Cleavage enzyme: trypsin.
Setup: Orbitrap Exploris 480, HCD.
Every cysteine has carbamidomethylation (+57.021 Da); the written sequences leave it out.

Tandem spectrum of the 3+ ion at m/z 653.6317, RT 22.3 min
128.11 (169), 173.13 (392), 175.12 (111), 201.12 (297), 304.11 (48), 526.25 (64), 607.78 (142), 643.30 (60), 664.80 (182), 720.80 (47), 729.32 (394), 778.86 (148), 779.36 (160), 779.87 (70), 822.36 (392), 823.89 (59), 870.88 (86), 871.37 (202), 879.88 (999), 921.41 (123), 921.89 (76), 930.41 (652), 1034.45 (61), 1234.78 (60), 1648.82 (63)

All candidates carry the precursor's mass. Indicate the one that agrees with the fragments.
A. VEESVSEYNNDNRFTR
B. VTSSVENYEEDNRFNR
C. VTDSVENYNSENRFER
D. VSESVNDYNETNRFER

C fits best. How many b and y ions does each candidate match? 3 for A, 4 for B, 10 for C and 5 for D.

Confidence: 0.99
Matched peaks:
  173.13 a_2
  175.12 y_1
  201.12 b_2
  526.25 y_8(2+)
  607.78 y_9(2+)
  664.80 y_10(2+)
  720.80 y_11-17(2+)
  729.32 y_11(2+)
  778.86 y_12(2+)
  779.36 y_12(2+)+i
  822.36 y_13(2+)
  870.88 y_14-18(2+)
  871.37 y_14-17(2+)
  879.88 y_14(2+)
  921.41 y_15-18(2+)
  921.89 y_15-17(2+)
  930.41 y_15(2+)
  1034.45 y_8-17